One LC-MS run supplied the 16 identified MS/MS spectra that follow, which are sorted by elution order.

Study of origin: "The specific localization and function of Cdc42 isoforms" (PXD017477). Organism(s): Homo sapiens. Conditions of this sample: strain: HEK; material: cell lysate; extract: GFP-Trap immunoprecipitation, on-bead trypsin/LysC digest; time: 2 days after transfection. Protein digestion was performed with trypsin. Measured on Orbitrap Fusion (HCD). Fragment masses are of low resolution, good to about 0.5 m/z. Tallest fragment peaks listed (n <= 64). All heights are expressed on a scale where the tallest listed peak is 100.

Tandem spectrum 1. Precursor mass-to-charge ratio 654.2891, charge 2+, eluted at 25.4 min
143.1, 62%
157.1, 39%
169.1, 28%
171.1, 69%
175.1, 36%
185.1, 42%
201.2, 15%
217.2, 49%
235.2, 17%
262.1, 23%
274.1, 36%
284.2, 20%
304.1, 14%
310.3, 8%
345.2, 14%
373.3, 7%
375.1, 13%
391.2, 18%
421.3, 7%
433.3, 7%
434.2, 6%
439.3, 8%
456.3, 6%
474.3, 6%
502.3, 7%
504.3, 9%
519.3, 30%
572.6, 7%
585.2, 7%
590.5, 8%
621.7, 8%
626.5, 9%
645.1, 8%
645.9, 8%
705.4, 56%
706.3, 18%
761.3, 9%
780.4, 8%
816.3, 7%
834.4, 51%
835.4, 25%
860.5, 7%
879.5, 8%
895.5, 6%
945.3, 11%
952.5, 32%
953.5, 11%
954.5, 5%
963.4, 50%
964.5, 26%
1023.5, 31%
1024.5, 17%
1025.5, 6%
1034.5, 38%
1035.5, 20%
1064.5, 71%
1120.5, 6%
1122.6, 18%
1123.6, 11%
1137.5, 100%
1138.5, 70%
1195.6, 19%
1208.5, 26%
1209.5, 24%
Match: VACAEEWQESR
Estimated probability: 0.90
Protein: TIP41-like protein (TIPRL, O75663)
Taxon: Homo sapiens
Assigned peaks: 143.1 a2, 157.1 y1-H2O, 171.1 b2, 175.1 y1, 262.1 y2, 274.1 b3, 345.2 b4, 373.3 y3-H2O, 391.2 y3, 456.3 b5-H2O, 474.3 b5, 502.3 y4-NH3, 519.3 y4, 585.2 b6-H2O, 705.4 y5, 706.3 y5 isotope, 761.3 a7, 816.3 y6-H2O, 834.4 y6, 835.4 y6 isotope, 963.4 y7, 964.5 y7 isotope, 1034.5 y8, 1035.5 y8 isotope, 1120.5 y9-NH3, 1137.5 y9, 1138.5 y9 isotope, 1208.5 y10, 1209.5 y10 isotope

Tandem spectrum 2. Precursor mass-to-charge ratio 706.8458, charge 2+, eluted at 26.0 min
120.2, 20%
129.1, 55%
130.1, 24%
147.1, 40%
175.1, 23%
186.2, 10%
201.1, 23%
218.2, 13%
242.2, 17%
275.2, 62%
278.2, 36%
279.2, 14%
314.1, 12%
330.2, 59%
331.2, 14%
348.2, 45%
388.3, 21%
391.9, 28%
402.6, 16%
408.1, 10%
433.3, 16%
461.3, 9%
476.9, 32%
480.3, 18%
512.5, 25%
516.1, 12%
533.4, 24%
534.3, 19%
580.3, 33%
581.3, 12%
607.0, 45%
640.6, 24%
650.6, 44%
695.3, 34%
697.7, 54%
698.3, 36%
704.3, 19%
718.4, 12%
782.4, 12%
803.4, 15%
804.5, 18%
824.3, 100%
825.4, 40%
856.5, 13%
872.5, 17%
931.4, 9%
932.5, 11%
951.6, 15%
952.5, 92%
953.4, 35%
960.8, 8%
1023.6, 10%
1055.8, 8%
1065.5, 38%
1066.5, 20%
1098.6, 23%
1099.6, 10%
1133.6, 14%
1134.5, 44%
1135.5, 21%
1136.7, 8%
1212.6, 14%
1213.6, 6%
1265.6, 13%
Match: LSFLKEDSQSCR
Estimated probability: 0.90
Protein: MMS19 nucleotide excision repair protein homolog (MMS19, Q96T76)
Taxon: Homo sapiens
Assigned peaks: 120.2 immonium F, 175.1 y1, 201.1 b2, 278.2 y2, 330.2 b3-H2O, 348.2 b3, 433.3 a4, 461.3 b4, 476.9 y8++, 533.4 y9++, 580.3 y5, 581.3 y5 isotope, 607.0 y10++, 650.6 y11++, 695.3 y6, 697.7 p-H2O++, 718.4 b6, 824.3 y7, 825.4 y7 isotope, 952.5 y8, 953.4 y8 isotope, 1065.5 y9, 1066.5 y9 isotope, 1212.6 y10, 1213.6 y10 isotope

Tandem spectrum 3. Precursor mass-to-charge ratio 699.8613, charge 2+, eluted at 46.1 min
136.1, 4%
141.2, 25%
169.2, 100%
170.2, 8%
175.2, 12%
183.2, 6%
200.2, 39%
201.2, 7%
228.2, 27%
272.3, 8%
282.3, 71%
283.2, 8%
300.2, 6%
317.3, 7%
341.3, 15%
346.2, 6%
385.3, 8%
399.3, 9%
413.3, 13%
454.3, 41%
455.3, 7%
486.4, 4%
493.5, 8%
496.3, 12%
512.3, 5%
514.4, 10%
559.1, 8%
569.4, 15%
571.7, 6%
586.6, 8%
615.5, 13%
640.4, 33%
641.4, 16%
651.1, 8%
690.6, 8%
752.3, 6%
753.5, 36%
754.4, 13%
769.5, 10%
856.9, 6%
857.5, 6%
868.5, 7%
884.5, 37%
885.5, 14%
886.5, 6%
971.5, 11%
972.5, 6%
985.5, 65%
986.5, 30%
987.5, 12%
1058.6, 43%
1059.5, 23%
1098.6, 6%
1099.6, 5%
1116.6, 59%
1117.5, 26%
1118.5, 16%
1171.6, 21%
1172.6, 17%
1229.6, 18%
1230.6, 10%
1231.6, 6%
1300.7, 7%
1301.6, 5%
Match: NLLSCVQEIHSR
Estimated probability: 0.90
Could also be: PAIMTMLADHAAR via the M+1 peak, 0.05
Protein: Midasin (MDN1, Q9NU22)
Taxon: Homo sapiens
Assigned peaks (top candidate): 175.2 y1, 200.2 a2, 228.2 b2, 341.3 b3, 385.3 y6++, 399.3 y3, 486.4 y8++, 512.3 y4, 514.4 b5-NH3, 569.4 b10++, 586.6 y10++, 641.4 y5, 769.5 y6, 868.5 y7, 971.5 y8, 1058.6 y9, 1059.5 y9 isotope, 1171.6 y10, 1172.6 y10 isotope

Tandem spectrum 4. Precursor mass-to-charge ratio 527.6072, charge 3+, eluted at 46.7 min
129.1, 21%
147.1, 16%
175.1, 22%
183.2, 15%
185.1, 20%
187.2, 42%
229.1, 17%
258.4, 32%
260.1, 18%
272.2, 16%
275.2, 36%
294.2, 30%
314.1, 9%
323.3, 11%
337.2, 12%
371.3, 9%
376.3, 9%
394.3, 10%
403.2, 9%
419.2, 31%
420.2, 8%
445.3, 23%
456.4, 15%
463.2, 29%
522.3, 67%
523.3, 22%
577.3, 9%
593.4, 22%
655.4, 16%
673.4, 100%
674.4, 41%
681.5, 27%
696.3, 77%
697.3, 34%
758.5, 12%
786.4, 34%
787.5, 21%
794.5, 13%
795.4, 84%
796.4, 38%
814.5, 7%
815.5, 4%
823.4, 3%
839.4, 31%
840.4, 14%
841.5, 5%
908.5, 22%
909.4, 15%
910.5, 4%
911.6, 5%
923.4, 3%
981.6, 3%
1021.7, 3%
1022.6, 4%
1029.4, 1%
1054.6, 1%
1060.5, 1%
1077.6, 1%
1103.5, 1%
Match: HHSTPLIVCAPMFK
Estimated probability: 0.90
Protein: Translation initiation factor eIF2B subunit beta (EIF2B2, P49770)
Taxon: Homo sapiens
Assigned peaks: 129.1 y1-H2O, 147.1 y1, 275.2 b2, 294.2 y2, 337.2 b6++, 445.3 b4-H2O, 463.2 b4, 522.3 y4, 523.3 y4 isotope, 593.4 y5, 655.4 b6-H2O, 673.4 b6, 674.4 b6 isotope, 696.3 y6, 697.3 y6 isotope, 786.4 b7, 787.5 b7 isotope, 795.4 y7, 796.4 y7 isotope, 908.5 y8, 909.4 y8 isotope, 1021.7 y9

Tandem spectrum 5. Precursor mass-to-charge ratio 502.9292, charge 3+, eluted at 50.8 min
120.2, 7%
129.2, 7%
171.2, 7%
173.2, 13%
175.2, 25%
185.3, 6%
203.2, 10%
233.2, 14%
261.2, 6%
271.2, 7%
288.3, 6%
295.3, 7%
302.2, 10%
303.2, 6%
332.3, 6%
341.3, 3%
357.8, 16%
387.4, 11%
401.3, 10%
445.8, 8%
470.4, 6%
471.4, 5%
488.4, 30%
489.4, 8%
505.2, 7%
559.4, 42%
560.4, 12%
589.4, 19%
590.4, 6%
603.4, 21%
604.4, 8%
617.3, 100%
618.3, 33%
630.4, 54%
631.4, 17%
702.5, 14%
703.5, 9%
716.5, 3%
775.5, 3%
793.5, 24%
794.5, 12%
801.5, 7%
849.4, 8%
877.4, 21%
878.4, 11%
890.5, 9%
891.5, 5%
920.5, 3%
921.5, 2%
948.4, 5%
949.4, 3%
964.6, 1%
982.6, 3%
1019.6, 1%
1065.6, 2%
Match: REDCLPYAATVLR
Estimated probability: 0.90
Protein: Tubulin-specific chaperone D (TBCD, Q9BTW9)
Taxon: Homo sapiens
Assigned peaks: 129.2 a1, 175.2 y1, 271.2 y2-NH3, 288.3 y2, 357.8 b6++, 387.4 y3, 401.3 b3, 445.8 y8++, 470.4 y4-H2O, 488.4 y4, 489.4 y4 isotope, 559.4 y5, 560.4 y5 isotope, 589.4 a5, 617.3 b5, 618.3 b5 isotope, 630.4 y6, 631.4 y6 isotope, 775.5 y7-H2O, 793.5 y7, 794.5 y7 isotope, 877.4 b7, 878.4 b7 isotope, 890.5 y8, 891.5 y8 isotope, 948.4 b8, 949.4 b8 isotope, 1019.6 b9

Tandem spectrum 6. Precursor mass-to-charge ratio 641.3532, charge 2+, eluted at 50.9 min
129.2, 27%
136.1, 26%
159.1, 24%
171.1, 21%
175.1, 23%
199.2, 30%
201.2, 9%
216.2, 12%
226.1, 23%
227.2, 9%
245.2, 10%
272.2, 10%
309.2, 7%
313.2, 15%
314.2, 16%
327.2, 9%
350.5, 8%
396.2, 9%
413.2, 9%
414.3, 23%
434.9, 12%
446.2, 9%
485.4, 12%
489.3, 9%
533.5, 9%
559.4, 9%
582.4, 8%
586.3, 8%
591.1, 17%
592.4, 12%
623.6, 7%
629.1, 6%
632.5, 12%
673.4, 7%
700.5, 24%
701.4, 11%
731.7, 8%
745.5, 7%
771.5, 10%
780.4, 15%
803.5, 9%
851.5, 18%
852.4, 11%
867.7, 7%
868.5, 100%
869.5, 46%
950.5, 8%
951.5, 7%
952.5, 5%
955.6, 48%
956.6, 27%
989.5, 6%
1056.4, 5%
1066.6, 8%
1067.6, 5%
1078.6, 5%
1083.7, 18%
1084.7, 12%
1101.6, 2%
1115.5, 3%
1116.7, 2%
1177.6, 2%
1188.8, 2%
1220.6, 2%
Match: TPQSPAPCVLLR
Estimated probability: 0.90
Protein: FH1/FH2 domain-containing protein 1 (FHOD1, Q9Y613)
Taxon: Homo sapiens
Assigned peaks: 171.1 a2, 175.1 y1, 199.2 b2, 309.2 b3-H2O, 327.2 b3, 396.2 b4-H2O, 414.3 b4, 434.9 y8++, 533.5 y10-H2O++, 582.4 b6, 586.3 y5-NH3, 591.1 y11++, 632.5 p-H2O++, 700.5 y6, 701.4 y6 isotope, 771.5 y7, 851.5 y8-NH3, 852.4 y8-NH3 isotope, 868.5 y8, 869.5 y8 isotope, 955.6 y9, 956.6 y9 isotope, 1066.6 y10-NH3, 1067.6 y10-NH3 isotope, 1083.7 y10, 1084.7 y10 isotope

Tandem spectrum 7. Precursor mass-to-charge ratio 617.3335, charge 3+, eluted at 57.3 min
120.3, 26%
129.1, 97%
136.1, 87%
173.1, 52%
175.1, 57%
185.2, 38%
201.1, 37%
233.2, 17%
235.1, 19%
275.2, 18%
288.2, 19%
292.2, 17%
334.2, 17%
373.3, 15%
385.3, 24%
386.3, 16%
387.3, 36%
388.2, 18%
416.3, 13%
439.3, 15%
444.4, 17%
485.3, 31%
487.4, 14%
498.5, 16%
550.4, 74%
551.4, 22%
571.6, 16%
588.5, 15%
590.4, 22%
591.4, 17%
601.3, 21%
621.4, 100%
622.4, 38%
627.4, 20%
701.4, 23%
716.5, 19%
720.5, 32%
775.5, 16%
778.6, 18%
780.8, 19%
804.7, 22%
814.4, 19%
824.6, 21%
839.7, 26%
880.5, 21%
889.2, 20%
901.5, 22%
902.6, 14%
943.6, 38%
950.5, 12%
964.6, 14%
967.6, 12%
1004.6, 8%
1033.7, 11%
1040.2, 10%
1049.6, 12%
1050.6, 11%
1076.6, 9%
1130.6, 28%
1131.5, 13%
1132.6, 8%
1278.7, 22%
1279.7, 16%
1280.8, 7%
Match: ATTGLKPVDSGCVAYVLR
Estimated probability: 0.90
Protein: Endoplasmic reticulum transmembrane helix translocase (ATP13A1, Q9HD20)
Taxon: Homo sapiens
Assigned peaks: 136.1 immonium Y, 173.1 b2, 175.1 y1, 288.2 y2, 387.3 y3, 444.4 b5, 550.4 y4, 551.4 y4 isotope, 621.4 y5, 622.4 y5 isotope, 720.5 y6, 839.7 y16++, 880.5 y8, 950.5 y9-NH3, 967.6 y9, 1130.6 b12, 1131.5 b12 isotope, 1278.7 y12, 1279.7 y12 isotope

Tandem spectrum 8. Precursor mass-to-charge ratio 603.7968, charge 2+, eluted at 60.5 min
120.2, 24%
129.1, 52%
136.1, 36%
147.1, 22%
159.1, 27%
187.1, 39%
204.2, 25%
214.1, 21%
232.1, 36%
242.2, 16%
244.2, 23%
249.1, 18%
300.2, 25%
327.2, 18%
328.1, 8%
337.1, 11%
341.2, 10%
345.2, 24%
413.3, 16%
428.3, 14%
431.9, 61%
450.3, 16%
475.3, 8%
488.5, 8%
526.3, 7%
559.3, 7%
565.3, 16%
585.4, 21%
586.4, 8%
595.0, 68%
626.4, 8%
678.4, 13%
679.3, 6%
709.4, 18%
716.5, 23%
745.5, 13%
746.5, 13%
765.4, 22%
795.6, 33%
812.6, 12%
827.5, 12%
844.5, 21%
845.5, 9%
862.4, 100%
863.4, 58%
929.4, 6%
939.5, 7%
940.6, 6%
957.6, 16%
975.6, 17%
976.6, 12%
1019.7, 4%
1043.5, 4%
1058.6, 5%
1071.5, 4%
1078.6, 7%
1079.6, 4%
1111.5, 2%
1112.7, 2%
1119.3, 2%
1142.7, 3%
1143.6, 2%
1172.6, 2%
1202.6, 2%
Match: QCLPSLDLSCK
Estimated probability: 0.90
Protein: DNA-dependent protein kinase catalytic subunit (PRKDC, P78527)
Taxon: Homo sapiens
Assigned peaks: 129.1 y1-H2O, 147.1 y1, 204.2 a2, 214.1 b2-H2O, 232.1 b2, 327.2 b3-H2O, 337.1 y3, 345.2 b3, 431.9 y8++, 450.3 y4, 488.5 y9++, 565.3 y5, 595.0 p-H2O++, 678.4 y6, 679.3 y6 isotope, 765.4 y7, 844.5 y8-H2O, 845.5 y8-H2O isotope, 862.4 y8, 863.4 y8 isotope, 929.4 a9, 939.5 b9-H2O, 957.6 b9 or y9-H2O, 975.6 y9, 976.6 y9 isotope, 1043.5 b10-NH3, 1078.6 y10, 1079.6 y10 isotope

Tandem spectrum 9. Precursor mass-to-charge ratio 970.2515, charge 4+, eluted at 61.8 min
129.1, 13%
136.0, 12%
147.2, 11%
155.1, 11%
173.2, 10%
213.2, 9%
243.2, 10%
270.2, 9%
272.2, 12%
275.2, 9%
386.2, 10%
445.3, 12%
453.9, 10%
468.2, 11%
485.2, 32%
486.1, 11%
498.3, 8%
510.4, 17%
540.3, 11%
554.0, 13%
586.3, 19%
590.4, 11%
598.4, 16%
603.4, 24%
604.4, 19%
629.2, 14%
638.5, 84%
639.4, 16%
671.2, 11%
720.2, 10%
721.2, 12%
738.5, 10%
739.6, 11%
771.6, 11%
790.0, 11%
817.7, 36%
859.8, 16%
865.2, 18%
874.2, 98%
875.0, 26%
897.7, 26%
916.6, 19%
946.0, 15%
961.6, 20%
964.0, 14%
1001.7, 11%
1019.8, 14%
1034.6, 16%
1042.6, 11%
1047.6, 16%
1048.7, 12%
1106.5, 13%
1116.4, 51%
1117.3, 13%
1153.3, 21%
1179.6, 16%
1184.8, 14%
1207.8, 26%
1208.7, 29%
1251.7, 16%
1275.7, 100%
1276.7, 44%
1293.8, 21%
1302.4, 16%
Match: ILRDVHTALSTPGSGQLPGTNDLASTPGSGSSSISAGLQK
Estimated probability: 0.90
Chemical formula: C163H273N49O60
Theoretical neutral mass: 3876.9817 Da
Precursor error: -1.2 ppm
Matched intensity: 52%
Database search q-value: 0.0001
Protein: Disabled homolog 2-interacting protein (DAB2IP, Q5VWQ8)
Taxon: Homo sapiens
Order not fixed by the main ion series: I1-D4, V5-A8, P12-Q16, P18-D22, L23-S25, P27-S29, G30-I34, S35-A36, G37-L38
Assigned peaks: 129.1 y1-H2O, 147.2 y1, 275.2 y2, 445.3 y4, 453.9 b8++, 498.3 b4, 510.4 b9++, 554.0 b10++, 586.3 y6-NH3, 603.4 y6, 638.5 y14++, 817.7 b16++, 874.2 b17++, 1001.7 b20++ or b9-H2O, 1019.8 b9, 1034.6 y11, 1106.5 b10, 1116.4 b22++, 1207.8 b11, 1251.7 b25++, 1275.7 y14, 1276.7 y14 isotope, 1302.4 b26++

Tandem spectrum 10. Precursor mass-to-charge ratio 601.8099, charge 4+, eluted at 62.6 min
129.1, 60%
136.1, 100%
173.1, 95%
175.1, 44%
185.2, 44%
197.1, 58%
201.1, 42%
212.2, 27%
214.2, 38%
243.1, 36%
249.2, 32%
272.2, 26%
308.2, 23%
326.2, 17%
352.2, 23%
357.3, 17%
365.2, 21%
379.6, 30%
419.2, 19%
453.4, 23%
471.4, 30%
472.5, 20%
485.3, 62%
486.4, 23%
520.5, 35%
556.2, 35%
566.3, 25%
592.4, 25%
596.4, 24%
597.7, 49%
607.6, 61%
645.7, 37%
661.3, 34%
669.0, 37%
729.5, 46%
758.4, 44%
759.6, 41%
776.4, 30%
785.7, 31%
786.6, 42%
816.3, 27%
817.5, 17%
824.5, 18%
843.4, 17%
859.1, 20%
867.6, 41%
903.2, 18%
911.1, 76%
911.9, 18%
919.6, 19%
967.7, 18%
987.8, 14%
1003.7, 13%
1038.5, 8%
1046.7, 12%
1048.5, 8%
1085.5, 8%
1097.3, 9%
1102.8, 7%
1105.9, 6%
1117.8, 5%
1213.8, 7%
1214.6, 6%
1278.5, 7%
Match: QLASALSYLEDKDLVHGNVCTK
Estimated probability: 0.90
Protein: Tyrosine-protein kinase JAK1 (JAK1, P23458)
Taxon: Homo sapiens
Assigned peaks: 129.1 y1-H2O, 136.1 immonium Y, 214.2 a2, 379.6 y7++, 453.4 b5-H2O, 471.4 b5, 566.3 b6-H2O, 596.4 b11++, 607.6 y11++ or y16+++, 645.7 y17+++, 669.0 y18+++, 729.5 y13++, 758.4 y7, 785.7 y14++, 817.5 b8-NH3, 867.6 y15++, 911.1 y16++, 967.7 y17++, 1046.7 y19++, 1048.5 a10, 1085.5 y10, 1213.8 y11, 1214.6 y11 isotope

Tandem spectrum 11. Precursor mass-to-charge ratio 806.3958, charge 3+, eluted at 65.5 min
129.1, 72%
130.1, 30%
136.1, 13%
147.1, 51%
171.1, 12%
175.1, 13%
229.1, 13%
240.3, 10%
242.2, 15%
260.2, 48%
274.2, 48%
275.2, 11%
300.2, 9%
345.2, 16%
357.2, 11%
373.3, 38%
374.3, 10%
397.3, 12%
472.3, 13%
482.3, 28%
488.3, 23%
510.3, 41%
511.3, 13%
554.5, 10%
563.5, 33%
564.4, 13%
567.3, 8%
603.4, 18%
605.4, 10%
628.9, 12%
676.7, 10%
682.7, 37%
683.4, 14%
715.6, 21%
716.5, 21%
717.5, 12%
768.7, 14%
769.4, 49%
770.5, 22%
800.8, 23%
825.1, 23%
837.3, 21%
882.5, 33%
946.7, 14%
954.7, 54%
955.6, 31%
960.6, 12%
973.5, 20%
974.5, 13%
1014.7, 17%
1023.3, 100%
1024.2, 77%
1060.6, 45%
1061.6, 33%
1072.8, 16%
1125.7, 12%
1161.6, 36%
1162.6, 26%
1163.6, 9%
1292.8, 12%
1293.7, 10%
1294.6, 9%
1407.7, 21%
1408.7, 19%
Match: ACVVHGSDLKDMTSEQLDDILK
Estimated probability: 0.90
Protein: Sodium/potassium-transporting ATPase subunit alpha-1 (ATP1A1, P05023)
Taxon: Homo sapiens
Assigned peaks: 129.1 y1-H2O, 147.1 y1 or a2, 175.1 b2, 242.2 y2-H2O, 260.2 y2, 274.2 b3, 345.2 a4, 373.3 y3, 374.3 y3 isotope, 482.3 a5 or b14+++, 488.3 y4, 510.3 b5, 511.3 b5 isotope, 554.5 b11-H2O++, 563.5 b11++, 567.3 b6, 603.4 y5, 628.9 b12++, 682.7 y18+++ or b19+++, 715.6 y19+++, 716.5 y6, 717.5 y6 isotope, 768.7 y13++, 769.4 b8, 770.5 b8 isotope, 800.8 p-H2O+++, 825.1 y14++, 882.5 b9 or y15++, 954.7 y17++, 973.5 y8, 974.5 y8 isotope, 1023.3 y18++ or b19++, 1060.6 y9, 1061.6 y9 isotope, 1072.8 y19++, 1125.7 b11, 1161.6 y10, 1162.6 y10 isotope, 1292.8 y11, 1293.7 y11 isotope, 1407.7 y12, 1408.7 y12 isotope

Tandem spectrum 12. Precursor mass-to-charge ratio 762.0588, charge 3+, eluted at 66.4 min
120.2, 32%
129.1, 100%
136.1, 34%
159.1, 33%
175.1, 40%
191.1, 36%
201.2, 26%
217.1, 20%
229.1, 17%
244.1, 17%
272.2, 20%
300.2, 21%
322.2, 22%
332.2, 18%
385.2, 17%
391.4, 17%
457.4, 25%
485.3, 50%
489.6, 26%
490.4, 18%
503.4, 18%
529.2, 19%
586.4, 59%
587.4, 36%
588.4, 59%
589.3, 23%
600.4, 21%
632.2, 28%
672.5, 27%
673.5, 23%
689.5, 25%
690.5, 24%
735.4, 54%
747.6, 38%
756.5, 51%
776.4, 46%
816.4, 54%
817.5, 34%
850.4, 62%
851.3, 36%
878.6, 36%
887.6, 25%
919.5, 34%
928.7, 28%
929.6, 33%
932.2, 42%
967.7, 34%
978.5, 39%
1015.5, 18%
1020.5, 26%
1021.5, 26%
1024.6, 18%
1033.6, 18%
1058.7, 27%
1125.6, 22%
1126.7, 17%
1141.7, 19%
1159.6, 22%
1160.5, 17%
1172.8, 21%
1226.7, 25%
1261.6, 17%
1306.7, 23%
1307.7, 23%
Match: LRTAGTICLETFKDFPQMGR
Estimated probability: 0.90
Assigned peaks: 120.2 immonium F, 175.1 y1, 588.4 y5, 589.3 y5 isotope, 600.4 b6, 672.5 y18+++, 735.4 y6, 756.5 p-H2O+++, 816.4 b8, 817.5 b8 isotope, 850.4 y7, 851.3 y7 isotope, 929.6 b9, 978.5 y8, 1058.7 b10, 1125.6 y9, 1126.7 y9 isotope, 1159.6 b11, 1160.5 b11 isotope, 1226.7 y10, 1306.7 b12, 1307.7 b12 isotope

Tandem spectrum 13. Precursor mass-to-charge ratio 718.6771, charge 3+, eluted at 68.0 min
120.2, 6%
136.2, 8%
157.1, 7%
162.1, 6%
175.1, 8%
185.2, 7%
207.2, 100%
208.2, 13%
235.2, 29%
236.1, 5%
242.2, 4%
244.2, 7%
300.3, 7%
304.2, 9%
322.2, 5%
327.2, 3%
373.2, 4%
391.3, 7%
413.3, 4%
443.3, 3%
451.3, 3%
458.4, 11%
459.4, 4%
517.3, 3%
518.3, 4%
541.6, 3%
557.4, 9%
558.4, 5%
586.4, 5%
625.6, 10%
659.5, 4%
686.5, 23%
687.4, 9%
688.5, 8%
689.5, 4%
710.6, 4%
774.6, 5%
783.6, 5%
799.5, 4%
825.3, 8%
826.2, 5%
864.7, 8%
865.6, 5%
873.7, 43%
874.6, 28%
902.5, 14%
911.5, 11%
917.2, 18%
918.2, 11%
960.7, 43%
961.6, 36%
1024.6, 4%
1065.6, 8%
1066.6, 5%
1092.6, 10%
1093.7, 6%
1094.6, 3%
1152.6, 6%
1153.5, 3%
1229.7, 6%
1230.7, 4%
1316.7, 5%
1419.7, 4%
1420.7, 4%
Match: SFSSPTQCSHCTSLMVGLIR
Estimated probability: 0.90
Protein: Serine/threonine-protein kinase MRCK beta (CDC42BPB, Q9Y5S2)
Taxon: Homo sapiens
Assigned peaks: 120.2 immonium F, 157.1 y1-H2O, 175.1 y1, 207.2 a2, 235.2 b2, 304.2 b3-H2O, 322.2 b3, 391.3 b4-H2O, 458.4 y4, 459.4 y4 isotope, 557.4 y5, 710.6 y13++, 774.6 y14++, 783.6 y7-H2O, 799.5 b15++, 825.3 y15++, 864.7 y16-H2O++, 873.7 y16++, 917.2 y17++, 960.7 y18++, 1092.6 y10, 1093.7 y10 isotope, 1229.7 y11, 1230.7 y11 isotope, 1316.7 y12, 1419.7 y13, 1420.7 y13 isotope

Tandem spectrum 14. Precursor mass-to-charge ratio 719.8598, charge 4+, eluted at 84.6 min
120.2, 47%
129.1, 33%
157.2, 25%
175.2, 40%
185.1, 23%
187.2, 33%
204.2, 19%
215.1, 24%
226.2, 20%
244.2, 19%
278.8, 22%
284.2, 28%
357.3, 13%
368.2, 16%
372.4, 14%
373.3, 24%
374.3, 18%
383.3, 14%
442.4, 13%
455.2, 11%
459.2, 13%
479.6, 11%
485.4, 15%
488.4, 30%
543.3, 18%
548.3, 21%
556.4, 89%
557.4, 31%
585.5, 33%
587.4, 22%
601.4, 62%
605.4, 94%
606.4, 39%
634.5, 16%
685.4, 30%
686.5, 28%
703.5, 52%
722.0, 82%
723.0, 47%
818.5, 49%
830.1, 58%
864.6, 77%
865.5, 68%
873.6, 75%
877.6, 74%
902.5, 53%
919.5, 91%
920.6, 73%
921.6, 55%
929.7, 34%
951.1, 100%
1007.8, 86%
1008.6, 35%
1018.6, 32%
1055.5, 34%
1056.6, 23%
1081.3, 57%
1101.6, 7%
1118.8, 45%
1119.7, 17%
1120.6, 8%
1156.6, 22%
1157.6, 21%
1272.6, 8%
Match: TEHSPFHEHVLGALCSLVTDFPQGVR
Estimated probability: 0.90
Protein: Hsp70-binding protein 1 (HSPBP1, Q9NZL4)
Taxon: Homo sapiens
Assigned peaks: 120.2 immonium F, 157.2 y1-H2O, 175.2 y1, 278.8 y5++, 368.2 b3, 455.2 b4, 459.2 y4, 556.4 y5, 557.4 y5 isotope, 601.4 b10++, 685.4 y6-H2O, 703.5 y6, 722.0 b13++, 818.5 y7, 830.1 b15++, 864.6 b16-H2O++, 873.6 b16++, 919.5 y8, 1018.6 y9

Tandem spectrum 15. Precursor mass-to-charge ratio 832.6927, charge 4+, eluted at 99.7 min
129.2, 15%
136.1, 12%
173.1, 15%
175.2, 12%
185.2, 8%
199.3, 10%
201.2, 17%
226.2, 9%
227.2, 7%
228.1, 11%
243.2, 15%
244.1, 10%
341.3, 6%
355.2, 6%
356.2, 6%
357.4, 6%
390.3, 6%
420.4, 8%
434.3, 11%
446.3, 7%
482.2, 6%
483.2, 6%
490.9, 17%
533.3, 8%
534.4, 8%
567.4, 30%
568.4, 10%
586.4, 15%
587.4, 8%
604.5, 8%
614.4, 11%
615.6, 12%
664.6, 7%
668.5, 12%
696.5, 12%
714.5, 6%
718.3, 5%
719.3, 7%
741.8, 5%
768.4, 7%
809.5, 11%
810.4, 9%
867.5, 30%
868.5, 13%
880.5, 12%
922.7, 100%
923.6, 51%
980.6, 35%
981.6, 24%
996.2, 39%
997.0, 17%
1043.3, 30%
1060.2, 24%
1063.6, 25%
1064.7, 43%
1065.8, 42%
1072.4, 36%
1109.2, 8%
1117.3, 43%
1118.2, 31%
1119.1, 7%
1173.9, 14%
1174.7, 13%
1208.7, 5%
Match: LSQERPGVLLNQFPCENLLTVKDCLASIAR
Estimated probability: 0.90
Protein: Tubulin--tyrosine ligase-like protein 12 (TTLL12, Q14166)
Taxon: Homo sapiens
Assigned peaks: 173.1 a2, 175.2 y1, 201.2 b2, 228.1 y2-H2O, 341.3 y3-H2O, 356.2 b6++, 434.3 b8++, 446.3 y4, 490.9 b9++, 586.4 a5, 604.5 b11++, 614.4 b5, 668.5 b12++, 768.4 b7, 867.5 b8, 868.5 b8 isotope, 980.6 b9, 981.6 b9 isotope, 1043.3 y28+++, 1072.4 y29+++, 1109.2 y20-H2O++

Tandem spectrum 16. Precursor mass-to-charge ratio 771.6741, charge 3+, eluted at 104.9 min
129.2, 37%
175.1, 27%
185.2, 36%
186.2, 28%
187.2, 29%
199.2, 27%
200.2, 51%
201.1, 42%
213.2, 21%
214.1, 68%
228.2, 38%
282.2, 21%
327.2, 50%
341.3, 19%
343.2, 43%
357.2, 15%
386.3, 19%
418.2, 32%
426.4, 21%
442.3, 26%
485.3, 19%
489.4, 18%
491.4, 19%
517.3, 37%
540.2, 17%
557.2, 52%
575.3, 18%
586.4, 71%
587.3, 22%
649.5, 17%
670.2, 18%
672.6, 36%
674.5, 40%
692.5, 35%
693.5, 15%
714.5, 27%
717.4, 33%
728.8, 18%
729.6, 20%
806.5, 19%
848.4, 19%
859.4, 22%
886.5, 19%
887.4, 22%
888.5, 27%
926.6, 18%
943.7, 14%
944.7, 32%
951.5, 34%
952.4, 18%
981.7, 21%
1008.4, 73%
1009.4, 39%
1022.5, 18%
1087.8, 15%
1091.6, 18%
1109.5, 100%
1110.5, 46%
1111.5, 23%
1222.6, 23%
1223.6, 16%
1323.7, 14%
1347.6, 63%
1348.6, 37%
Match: MSAQVPMNMTITGCMMTFYR
Estimated probability: 0.90
Protein: Sideroflexin-1 (SFXN1, Q9H9B4)
Taxon: Homo sapiens
Assigned peaks: 175.1 y1, 418.2 b4, 485.3 y3, 517.3 b5, 586.4 y4, 587.3 y4 isotope, 717.4 y5, 848.4 y6, 859.4 b8, 951.5 y7, 952.4 y7 isotope, 1008.4 y8, 1009.4 y8 isotope, 1091.6 b10 or y19++, 1109.5 y9, 1110.5 y9 isotope, 1222.6 y10, 1223.6 y10 isotope, 1323.7 y11